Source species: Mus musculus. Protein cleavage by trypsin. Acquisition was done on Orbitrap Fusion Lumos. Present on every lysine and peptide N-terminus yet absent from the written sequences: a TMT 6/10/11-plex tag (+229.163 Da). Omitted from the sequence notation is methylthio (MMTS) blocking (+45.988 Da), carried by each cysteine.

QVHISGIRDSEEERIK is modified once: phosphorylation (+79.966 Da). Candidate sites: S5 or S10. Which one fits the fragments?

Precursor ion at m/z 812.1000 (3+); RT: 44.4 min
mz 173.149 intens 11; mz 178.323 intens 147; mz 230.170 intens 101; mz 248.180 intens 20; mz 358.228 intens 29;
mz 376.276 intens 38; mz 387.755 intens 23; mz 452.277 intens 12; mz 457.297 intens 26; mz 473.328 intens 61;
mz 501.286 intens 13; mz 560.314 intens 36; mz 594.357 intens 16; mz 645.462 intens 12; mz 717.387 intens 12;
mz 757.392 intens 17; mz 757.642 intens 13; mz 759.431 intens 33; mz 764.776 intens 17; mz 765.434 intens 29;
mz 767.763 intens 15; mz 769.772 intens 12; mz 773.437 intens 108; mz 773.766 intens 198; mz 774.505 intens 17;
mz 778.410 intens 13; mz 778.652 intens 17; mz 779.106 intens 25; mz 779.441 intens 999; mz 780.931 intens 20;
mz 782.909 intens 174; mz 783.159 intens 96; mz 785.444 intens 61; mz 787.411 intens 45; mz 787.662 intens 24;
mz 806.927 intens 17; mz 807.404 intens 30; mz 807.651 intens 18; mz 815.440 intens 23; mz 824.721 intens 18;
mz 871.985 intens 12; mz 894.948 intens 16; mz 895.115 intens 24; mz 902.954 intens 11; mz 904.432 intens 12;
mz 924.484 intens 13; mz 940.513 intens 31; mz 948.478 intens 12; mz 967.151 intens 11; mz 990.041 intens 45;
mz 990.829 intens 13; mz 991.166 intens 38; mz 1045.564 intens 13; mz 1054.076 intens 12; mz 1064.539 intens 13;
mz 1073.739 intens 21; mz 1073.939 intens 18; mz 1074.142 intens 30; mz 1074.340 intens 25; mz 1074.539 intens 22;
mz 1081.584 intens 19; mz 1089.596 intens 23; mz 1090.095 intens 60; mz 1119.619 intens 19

Looking at y7^2 at 560.314, y11^2 at 780.931 and y7 at 1119.619, the match is with S5, not with S10. The position is S5, as in QVHIS[Phospho]GIRDSEEERIK.

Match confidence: confident, 99%
Peak labels:
376.28	y1
645.46	y3
774.51	y4
387.76	y4^2
452.28	y5^2
1119.62	y7
560.31	y7^2
780.93	y11^2
358.23	b1
457.30	b2
594.36	b3
815.44	y12-H3PO4^2
871.99	y13-H3PO4^2
940.51	y14-H3PO4^2
990.04	y15-H3PO4^2
717.39	b11-H3PO4^2
924.48	b14-H3PO4^2
779.44	p-H3PO4^3
230.17	intact tag